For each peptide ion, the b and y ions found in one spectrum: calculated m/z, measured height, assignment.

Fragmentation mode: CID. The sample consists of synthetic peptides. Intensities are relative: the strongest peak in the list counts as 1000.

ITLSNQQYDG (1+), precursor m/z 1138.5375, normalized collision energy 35
482.19=40 y4
529.30=30 b5
610.25=130 y5
657.36=130 b6
724.29=130 y6
785.42=410 b7
811.32=190 y7
924.41=360 y8
948.48=430 b8
1025.45=50 y9
1063.51=1000 b9

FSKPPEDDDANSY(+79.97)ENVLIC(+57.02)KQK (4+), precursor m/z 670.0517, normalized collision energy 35
226.13=10 y5+++
235.11=60 b2
275.17=10 y2
334.86=10 y8+++
338.69=20 y5++
343.68=30 b6++
363.20=40 b3
395.24=30 y6++
401.19=70 b7++
403.27=10 y3
444.77=10 y7++
458.71=60 b8++
460.26=20 b4
487.90=50 y11+++
501.79=30 y8++
516.22=100 b9++
525.91=80 y12+++
549.59=160 y13+++
551.74=50 b10++
557.31=20 b5
563.30=100 y4
566.31=30 y9++
587.93=50 y14+++
608.76=70 b11++
626.28=60 y15+++
652.28=40 b12++
676.38=80 y5
686.35=50 b6
687.83=130 y10++
731.34=730 y11++
739.98=70 y18+++
788.37=560 y12++
789.47=750 y6
801.38=50 b7
823.88=190 y13++
838.31=360 b14++
844.04=1000 y21+++
881.40=140 y14++
888.53=30 y7
895.33=30 b15++
916.40=50 b8
938.91=170 y15++
944.87=10 b16++
996.42=70 y16++
1001.41=20 b17++
1002.58=10 y8
1031.43=60 b9
1102.47=40 b10
1109.47=20 y18++
1158.00=70 y19++

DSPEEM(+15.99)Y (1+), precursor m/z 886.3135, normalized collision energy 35
329.12=20 y2
458.16=20 y3
558.20=60 b5
684.25=1000 y5
705.24=190 b6
771.29=40 y6

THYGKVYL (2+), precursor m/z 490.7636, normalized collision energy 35
239.11=630 b2
295.17=180 y2
394.23=30 y3
402.18=240 b3
425.22=470 b7++
440.24=340 y7++
459.20=50 b4
522.33=20 y4
579.35=250 y5
587.29=70 b5
686.36=160 b6
742.41=1000 y6
849.43=70 b7

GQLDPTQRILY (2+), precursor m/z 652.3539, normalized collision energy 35
186.09=10 b2
295.17=70 y2
299.17=30 b3
397.23=20 y6++
414.20=60 b4
445.76=20 y7++
505.27=240 b9++
559.81=50 y9++
561.82=1000 b10++
564.35=30 y4
740.36=20 b7
890.51=200 y7
896.46=30 b8
1005.54=100 y8
1009.54=160 b9
1118.62=30 y9
1122.63=30 b10

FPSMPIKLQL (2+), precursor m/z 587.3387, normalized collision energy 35
245.13=160 b2
260.16=20 y2
332.16=90 b3
356.24=260 y6++
373.24=80 y3
401.22=20 b7++
421.76=20 y7++
457.76=20 b8++
463.20=310 b4
465.28=120 y8++
501.34=50 y4
513.80=530 y9++
521.79=720 b9++
560.25=70 b5
614.42=30 y5
673.34=130 b6
711.48=1000 y6
801.43=60 b7
842.52=100 y7
914.52=100 b8
929.55=360 y8
1026.60=20 y9
1042.58=90 b9

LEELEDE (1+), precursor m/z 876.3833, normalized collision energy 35
263.09=20 y2
372.18=210 b3
392.13=40 y3
485.26=260 b4
505.21=150 y4
614.30=650 b5
634.26=240 y5
729.33=1000 b6
763.30=40 y6

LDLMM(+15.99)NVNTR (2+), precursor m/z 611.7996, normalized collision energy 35
175.12=10 y1
229.12=30 b2
276.17=90 y2
342.20=80 b3
375.68=60 y6++
390.21=380 y3
441.20=60 y7++
489.28=440 y4
497.74=1000 y8++
555.26=70 y9++
603.32=920 y5
620.28=60 b5
734.32=660 b6
750.36=20 y6
833.39=170 b7
881.40=320 y7
947.43=60 b8
994.48=80 y8
1048.48=40 b9
1109.51=30 y9

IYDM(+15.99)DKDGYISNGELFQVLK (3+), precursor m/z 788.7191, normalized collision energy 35
244.17=26 y4++
260.20=105 y2
277.15=79 b2
359.27=118 y3
374.24=13 y6++
392.18=39 b3
438.76=39 y7++
449.19=53 b7++
467.27=26 y8++
477.70=26 b8++
487.32=237 y4
524.30=105 y9++
539.22=105 b4
559.23=355 b9++
567.81=158 y10++
615.77=329 b10++
624.35=197 y11++
634.39=592 y5
654.24=171 b5
659.29=355 b11++
705.89=92 y12++
716.31=276 b12++
734.40=92 y13++
744.82=355 b13++
747.48=710 y6
791.91=26 y14++
809.34=211 b14++
855.96=66 y15++
865.88=118 b15++
876.52=355 y7
897.37=118 b7
913.47=66 y16++
933.54=645 y8
939.42=250 b16++
954.39=118 b8
986.99=132 y17++
1003.45=211 b17++
1044.50=1000 y18++
1047.58=421 y9
1052.98=171 b18++
1109.52=460 b19++
1117.45=1000 b9
1126.03=118 y19++
1134.62=645 y10
1230.53=474 b10
1247.70=53 y11
1317.57=118 b11
1431.61=66 b12

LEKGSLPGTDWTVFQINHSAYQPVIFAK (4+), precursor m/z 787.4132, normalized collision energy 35
243.13=10 b2
337.72=90 y6++
365.22=40 y3
371.23=40 b3
401.74=30 y7++
420.90=20 y11+++
428.25=20 b4
442.25=30 b9++
458.91=30 y12+++
478.30=30 y4
483.28=40 y8++
496.61=10 y13+++
499.76=30 b10++
515.28=60 b5
539.29=20 y14+++
562.31=20 y10++
577.37=40 y5
588.31=30 y15+++
592.80=50 b11++
621.34=20 y16+++
628.37=260 b6
630.84=70 y11++
643.32=80 b12++
655.02=30 y17+++
674.42=950 y6
675.35=450 b18+++
687.86=80 y12++
692.86=60 b13++
704.36=110 b19+++
717.05=120 y18+++
725.42=40 b7
728.04=160 b20+++
744.40=170 y13++
755.39=90 y19+++
766.39=110 b14++
802.48=110 y7
808.43=80 y14++
825.08=150 b22+++
830.42=100 b15++
840.43=330 y22+++
857.43=60 b23+++
878.12=90 y23+++
881.97=910 y15++
883.49=240 b9
886.96=70 b16++
890.45=110 b24+++
926.14=50 y25+++
928.14=110 b25+++
931.50=430 y16++
943.99=50 b17++
965.55=200 y8
968.84=80 y26+++
977.17=100 b26+++
982.03=490 y17++
998.52=80 b10
1000.85=140 b27+++
1011.85=70 y27+++
1012.52=60 b18++
1036.58=40 y9
1056.03=40 b19++
1075.07=70 y18++
1091.55=1000 b20++
1123.61=40 y10
1132.58=70 y19++
1173.08=190 b21++
1183.10=10 y20++
1184.59=40 b11
1211.61=20 y21++
1237.11=160 b22++
1285.64=10 b12
1384.71=20 b13

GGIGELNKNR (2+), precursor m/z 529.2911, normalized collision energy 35
175.12=50 y1
228.13=40 b3
285.16=40 b4
289.16=160 y2
322.70=50 y5++
385.21=20 b8++
387.22=70 y6++
414.20=110 b5
415.73=1000 y7++
417.26=210 y3
442.24=20 b9++
472.27=500 y8++
500.78=230 y9++
644.38=600 y5
769.42=50 b8
773.43=180 y6
830.45=610 y7
883.46=30 b9

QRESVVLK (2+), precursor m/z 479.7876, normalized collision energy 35
147.11=267 y1
260.20=333 y2
337.71=133 y6++
359.27=133 y3
406.73=133 b7++
414.21=133 b3
415.76=200 y7++
458.33=667 y4
545.37=467 y5
600.31=333 b5
674.41=133 y6
699.38=1000 b6
812.46=1000 b7
830.51=133 y7

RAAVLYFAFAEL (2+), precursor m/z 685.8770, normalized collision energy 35
261.14=40 y2
332.18=30 y3
398.25=30 b4
446.76=50 b8++
479.25=80 y4
511.34=80 b5
520.29=220 b9++
550.29=50 y5
555.81=400 b10++
620.33=1000 b11++
674.40=100 b6
697.36=50 y6
821.47=130 b7
860.42=60 y7
892.50=220 b8
973.50=20 y8
1039.57=200 b9
1110.61=240 b10
1239.65=20 b11

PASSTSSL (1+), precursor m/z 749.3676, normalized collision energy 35
256.13=545 b3
306.17=121 y3
343.16=697 b4
407.21=182 y4
444.21=818 b5
494.25=818 y5
531.24=909 b6
618.27=1000 b7